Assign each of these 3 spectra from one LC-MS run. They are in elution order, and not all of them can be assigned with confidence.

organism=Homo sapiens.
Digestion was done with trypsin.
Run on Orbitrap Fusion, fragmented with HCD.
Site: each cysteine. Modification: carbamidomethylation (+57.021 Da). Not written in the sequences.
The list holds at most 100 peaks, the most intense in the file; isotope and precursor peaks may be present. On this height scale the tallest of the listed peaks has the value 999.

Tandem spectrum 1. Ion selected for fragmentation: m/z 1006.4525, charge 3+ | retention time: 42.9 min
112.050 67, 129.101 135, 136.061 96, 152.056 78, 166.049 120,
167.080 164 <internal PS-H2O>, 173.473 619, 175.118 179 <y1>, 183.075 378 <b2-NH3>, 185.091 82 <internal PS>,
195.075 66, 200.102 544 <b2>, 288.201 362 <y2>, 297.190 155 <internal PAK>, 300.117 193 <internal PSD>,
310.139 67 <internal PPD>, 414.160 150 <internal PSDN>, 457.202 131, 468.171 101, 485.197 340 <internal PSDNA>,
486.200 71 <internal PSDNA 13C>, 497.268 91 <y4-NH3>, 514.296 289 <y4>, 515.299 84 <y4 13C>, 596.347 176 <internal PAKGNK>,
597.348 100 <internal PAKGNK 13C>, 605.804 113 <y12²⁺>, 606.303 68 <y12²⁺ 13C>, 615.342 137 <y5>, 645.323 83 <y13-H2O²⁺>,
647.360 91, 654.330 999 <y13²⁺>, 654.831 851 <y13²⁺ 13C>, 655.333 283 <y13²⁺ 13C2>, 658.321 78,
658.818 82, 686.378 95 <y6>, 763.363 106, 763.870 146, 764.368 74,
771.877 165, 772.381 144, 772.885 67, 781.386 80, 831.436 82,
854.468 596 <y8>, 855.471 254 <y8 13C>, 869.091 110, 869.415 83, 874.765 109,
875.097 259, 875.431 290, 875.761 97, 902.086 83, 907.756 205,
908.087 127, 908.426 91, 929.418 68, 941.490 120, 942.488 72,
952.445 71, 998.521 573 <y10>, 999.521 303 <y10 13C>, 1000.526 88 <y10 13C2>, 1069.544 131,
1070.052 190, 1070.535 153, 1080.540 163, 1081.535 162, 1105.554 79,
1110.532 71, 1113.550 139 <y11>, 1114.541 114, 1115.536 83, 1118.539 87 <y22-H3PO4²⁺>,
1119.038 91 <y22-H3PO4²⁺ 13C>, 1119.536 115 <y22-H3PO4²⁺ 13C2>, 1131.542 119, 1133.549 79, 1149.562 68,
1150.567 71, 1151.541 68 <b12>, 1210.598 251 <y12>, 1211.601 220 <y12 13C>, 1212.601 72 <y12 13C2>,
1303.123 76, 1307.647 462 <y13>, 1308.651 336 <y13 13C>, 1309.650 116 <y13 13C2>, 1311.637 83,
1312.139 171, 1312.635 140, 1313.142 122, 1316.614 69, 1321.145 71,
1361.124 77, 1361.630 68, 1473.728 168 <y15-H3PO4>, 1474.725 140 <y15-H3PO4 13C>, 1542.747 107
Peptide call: AQPSDNAPAKGNKS(ph)PS(ph)PPDGSPAATPEIR - almost certain
Monoisotopic mass: 3016.3329 Da; Matched intensity: 60%; Protein's organism: Homo sapiens

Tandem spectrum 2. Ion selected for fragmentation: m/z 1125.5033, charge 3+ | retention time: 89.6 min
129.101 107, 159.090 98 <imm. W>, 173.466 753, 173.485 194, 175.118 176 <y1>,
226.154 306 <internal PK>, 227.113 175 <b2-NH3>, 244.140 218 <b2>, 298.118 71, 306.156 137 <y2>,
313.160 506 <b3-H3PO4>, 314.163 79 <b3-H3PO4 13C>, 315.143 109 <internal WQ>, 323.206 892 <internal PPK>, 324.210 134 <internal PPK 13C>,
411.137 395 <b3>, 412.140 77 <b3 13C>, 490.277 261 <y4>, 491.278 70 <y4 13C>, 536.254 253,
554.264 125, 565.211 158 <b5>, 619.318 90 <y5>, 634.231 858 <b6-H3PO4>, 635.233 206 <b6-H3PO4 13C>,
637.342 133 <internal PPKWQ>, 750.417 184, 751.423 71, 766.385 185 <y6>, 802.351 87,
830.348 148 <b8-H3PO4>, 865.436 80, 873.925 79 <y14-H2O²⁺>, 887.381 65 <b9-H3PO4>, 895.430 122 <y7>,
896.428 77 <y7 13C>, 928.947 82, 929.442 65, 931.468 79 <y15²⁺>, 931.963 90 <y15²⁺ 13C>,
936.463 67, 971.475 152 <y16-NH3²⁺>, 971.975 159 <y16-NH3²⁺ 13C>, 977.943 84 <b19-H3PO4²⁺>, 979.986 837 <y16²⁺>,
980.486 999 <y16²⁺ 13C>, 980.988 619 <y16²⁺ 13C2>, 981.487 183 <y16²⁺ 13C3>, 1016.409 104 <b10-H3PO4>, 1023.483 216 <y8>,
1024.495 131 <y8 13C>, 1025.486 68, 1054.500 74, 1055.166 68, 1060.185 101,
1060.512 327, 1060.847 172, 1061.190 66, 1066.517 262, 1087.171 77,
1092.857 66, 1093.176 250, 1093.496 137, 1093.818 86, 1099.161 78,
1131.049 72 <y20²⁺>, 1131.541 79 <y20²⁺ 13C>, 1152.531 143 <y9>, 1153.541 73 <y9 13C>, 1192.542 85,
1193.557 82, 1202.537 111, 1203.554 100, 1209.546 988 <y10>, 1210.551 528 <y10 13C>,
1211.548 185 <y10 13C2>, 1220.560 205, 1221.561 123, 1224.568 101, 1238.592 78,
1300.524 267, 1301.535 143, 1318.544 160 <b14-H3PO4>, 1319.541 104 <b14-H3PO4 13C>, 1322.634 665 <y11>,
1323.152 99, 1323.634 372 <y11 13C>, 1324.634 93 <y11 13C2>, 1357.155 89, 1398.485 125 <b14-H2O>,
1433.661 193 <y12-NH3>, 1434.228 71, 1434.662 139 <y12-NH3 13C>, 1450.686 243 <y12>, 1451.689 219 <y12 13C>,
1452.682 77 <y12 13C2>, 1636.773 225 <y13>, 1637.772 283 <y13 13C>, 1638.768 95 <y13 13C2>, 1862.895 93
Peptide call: SRS(ph)PGS(ph)PVGEGTGSPPKWQIGEQEFEALMR - almost certain
Monoisotopic mass: 3373.4840 Da; Matched intensity: 72%; Protein's organism: Homo sapiens

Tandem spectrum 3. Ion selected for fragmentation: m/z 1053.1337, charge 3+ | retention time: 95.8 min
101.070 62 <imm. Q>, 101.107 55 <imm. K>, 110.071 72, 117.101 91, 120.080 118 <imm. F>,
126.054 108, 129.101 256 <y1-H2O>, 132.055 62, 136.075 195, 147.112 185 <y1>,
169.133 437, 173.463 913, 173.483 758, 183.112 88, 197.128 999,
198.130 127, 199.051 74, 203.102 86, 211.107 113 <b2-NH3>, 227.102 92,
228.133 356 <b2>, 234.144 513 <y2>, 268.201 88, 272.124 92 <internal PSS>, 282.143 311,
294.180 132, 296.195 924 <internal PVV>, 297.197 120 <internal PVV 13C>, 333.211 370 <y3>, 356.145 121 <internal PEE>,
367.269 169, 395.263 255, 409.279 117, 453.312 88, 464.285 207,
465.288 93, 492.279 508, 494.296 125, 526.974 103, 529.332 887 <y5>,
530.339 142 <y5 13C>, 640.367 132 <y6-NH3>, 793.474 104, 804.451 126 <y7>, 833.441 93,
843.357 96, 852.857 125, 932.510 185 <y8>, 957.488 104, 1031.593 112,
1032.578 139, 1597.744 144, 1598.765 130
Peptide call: VQPPS(ph)PLPSSMDSNSS(ph)PEEVQFQPVVSK - less likely / VQPPS(ph)PLPSSMDSNS(ph)SPEEVQFQPVVSK - less likely / VQPPSPLPSSMDSNS(ph)S(ph)PEEVQFQPVVSK - less likely / VQPPSPLPS(ph)SMDSNSS(ph)PEEVQFQPVVSK - less likely